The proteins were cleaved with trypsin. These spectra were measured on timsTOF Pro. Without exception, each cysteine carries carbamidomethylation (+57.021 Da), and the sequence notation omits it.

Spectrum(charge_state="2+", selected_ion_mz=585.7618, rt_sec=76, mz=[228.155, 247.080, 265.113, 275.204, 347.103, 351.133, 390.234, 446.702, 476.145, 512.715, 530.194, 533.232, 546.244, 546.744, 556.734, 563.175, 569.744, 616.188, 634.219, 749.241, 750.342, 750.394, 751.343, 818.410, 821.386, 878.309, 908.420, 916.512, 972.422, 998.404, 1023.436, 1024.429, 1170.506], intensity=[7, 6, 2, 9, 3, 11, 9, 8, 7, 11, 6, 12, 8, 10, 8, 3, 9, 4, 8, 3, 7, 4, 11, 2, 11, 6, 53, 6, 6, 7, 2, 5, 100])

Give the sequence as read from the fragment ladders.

The precursor is at m/z 585.7618, its charge is 2+, and its neutral mass is 1169.509 Da.

y ions: C-terminus first, starting mass water plus a proton (19.018):
y2 275.204: +256.186 = tentatively K + K
y3 390.234: +115.030 = D
y ion 750.342: +360.108 = a stretch of undetermined residues
y ion 821.386: +71.044 = A
y ion 908.420: +87.034 = S
y ion 1023.436: +115.016 = D
MH+ - last y ion: 147.08 = F

The steps fix FDSA{360.108}D{256.186}, where a mass stands for residues that they leave open.

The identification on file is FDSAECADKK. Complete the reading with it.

360.108 Da is EC[+57.0215]A, whose residues add up to 360.110.
256.186 Da is KK, whose residues add up to 256.190.
Total: 1169.502 Da calculated, 1169.509 Da from the precursor.

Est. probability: 99%
Annotation:
y2: 275.204
y3: 390.234
y6: 750.342
y7: 821.386
y8: 908.420
y9: 1023.436
b9^2: 512.715
b8-H2O: 878.309
precursor: 1170.506
int CAD: 347.103
int ECAD: 476.145